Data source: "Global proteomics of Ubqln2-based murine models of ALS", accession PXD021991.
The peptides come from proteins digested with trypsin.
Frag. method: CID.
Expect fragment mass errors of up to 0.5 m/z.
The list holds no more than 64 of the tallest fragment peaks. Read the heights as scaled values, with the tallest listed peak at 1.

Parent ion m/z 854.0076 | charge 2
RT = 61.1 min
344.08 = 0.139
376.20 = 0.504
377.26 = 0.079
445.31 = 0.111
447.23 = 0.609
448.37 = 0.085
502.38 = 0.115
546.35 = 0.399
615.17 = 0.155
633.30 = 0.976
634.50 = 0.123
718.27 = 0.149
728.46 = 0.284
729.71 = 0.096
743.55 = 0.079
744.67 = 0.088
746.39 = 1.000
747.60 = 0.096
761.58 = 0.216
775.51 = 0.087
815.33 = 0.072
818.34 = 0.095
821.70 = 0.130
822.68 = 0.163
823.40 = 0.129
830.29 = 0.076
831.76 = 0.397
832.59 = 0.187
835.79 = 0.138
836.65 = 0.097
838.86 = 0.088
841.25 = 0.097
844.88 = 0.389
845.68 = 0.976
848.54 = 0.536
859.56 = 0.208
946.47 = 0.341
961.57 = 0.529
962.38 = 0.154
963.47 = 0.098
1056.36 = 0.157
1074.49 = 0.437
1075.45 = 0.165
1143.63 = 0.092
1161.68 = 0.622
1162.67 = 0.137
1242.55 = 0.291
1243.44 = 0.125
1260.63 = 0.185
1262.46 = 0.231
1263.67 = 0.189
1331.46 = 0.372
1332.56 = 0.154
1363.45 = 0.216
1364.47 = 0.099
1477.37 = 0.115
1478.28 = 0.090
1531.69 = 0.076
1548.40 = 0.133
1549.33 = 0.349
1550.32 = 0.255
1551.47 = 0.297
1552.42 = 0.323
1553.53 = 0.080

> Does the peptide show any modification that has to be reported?
Yes. Reportable: a TMT 6/10/11-plex tag on the N-terminus and a TMT 6/10/11-plex tag on K12.

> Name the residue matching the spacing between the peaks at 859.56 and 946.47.
Between the peaks lies a gap of 86.91, matching serine (S), for which the residue mass is 87.03.

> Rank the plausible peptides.
[+229.1629]-NTTSLLSQSVAK[+229.1629]
Estimated confidence: 99%
Other candidates: none close

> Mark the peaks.
b5 746.39, y4 or b4 633.30, y9 1161.68, y2 447.23, y6 848.54, y7 961.57, y1 376.20, y8 or b8 1074.49, y3 or b3 546.35, precursor-H2O 2+ 844.88, b11 1331.46, b7 946.47, b10-H2O 1242.55, b5-H2O 728.46, y5 761.58, b6 859.56, b10 1260.63, b4-H2O 615.17, b11 isotope 1332.56, y7 isotope 962.38, a5 718.27, b1 344.08, y9 isotope 1162.67, b10-H2O isotope 1243.44, b2 445.31, b9-H2O or y9-H2O 1143.63, y2 isotope 448.37, y1 isotope 377.26, y5-H2O 743.55, y6-H2O 830.29